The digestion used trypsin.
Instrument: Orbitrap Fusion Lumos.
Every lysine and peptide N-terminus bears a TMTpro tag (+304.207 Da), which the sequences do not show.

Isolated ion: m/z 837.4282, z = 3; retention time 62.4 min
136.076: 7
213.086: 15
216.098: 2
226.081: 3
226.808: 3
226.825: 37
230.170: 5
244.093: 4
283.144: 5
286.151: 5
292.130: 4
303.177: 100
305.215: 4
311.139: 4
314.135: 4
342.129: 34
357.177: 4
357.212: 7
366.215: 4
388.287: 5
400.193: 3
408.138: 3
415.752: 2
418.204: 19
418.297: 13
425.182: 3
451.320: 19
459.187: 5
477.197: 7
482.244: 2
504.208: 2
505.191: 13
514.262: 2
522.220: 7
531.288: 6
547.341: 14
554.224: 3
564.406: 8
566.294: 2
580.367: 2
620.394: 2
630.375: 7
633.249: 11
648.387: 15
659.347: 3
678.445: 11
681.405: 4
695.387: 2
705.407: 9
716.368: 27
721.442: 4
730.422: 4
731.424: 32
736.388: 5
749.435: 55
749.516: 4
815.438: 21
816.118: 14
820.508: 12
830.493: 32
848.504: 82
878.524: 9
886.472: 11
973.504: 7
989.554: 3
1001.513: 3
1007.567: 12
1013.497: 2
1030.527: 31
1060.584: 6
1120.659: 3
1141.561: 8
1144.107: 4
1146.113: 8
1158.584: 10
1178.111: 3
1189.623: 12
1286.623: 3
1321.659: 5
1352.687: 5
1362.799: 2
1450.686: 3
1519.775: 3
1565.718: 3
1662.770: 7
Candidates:
* LETTVPDEYQGSAVGQIN[Deamidated]QR	0.99
Mods: deamidation on N18 | Theoretical neutral mass: 2509.2621 Da | Precursor error: +0.3 ppm | Bonds covered: 18 of 19 | From protein: Elongation factor G 2 (fusA2, Q6MP77) | Position in protein: 610-629 | Precursor neutral mass: 2509.263 Da | Order taken from the database: Q19-R20
Peak assignments:
ion	m/z
Imm-Y	136.076
int. PD	213.086
int. GSA	216.098
int. N[Deamidated]Q	244.093
y2-NH3	286.151
int. YQ	292.130
y2	303.177
whole tag	305.215
int. PDE	342.129
int. QIN[Deamidated]	357.177
y3-H2O	400.193
int. DEY	408.138
y3	418.204
b1	418.297
int. PDEY	505.191
y4-NH3	514.262
y4	531.288
b2	547.341
a3	620.394
b3-H2O	630.375
int. PDEYQ	633.249
b3	648.387
y5	659.347
y6	716.368
a4	721.442
b4-H2O	731.424
b4	749.435
y7	815.438
a5	820.508
b5-H2O	830.493
b5	848.504
y8	886.472
y9	973.504
y10-NH3	1013.497
y10	1030.527
b7	1060.584
y11-NH3	1141.561
y11	1158.584
b8	1189.623
y12	1321.659
b9	1352.687
y13	1450.686
y14	1565.718
y15	1662.770